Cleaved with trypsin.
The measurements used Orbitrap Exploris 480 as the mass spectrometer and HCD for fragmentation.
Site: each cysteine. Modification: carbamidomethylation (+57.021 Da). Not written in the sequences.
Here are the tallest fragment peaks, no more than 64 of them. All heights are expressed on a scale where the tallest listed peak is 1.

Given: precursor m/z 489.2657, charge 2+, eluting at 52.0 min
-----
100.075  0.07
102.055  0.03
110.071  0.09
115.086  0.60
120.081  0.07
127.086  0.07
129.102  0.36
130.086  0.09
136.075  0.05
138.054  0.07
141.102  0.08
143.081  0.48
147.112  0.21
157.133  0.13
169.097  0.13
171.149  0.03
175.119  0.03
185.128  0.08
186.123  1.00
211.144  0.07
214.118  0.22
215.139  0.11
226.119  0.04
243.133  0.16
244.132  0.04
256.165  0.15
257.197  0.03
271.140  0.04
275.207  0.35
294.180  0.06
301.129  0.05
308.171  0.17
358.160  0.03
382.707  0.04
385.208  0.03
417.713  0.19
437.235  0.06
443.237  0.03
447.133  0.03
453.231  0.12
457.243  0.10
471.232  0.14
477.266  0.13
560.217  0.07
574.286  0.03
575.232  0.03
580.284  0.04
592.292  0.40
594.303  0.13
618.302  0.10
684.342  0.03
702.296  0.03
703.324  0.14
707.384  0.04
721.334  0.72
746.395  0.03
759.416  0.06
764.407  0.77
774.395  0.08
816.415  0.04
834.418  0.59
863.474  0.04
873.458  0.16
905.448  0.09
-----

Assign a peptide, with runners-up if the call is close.
NVGLHYFK, 0.99

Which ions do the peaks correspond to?
* 147.112 = y(1)+ +K
* 294.180 = y(2)+ +F
* 457.243 = y(3)+ +Y
* 594.303 = y(4)+ +H
* 707.384 = y(5)+ +L
* 764.407 = y(6)+ +G
* 382.707 = y(6)++
* 863.474 = y(7)+ +V
* 214.118 = b(2)+ +NV
* 271.140 = b(3)+ +G
* 684.342 = b(6)+ +LHY
* 129.102 = y(1)-H2O+
* 130.086 = y(1)-NH3+
* 186.123 = a(2)+
* 308.171 = internal-GLH
* 471.232 = internal-GLHY
* 110.071 = imm(H)
* 120.081 = imm(F)
* 136.075 = imm(Y)

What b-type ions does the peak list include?
b2, b3 and b6.

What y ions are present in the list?
y1, y2, y3, y4, y5, y6 and y7.

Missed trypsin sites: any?
The peptide contains none.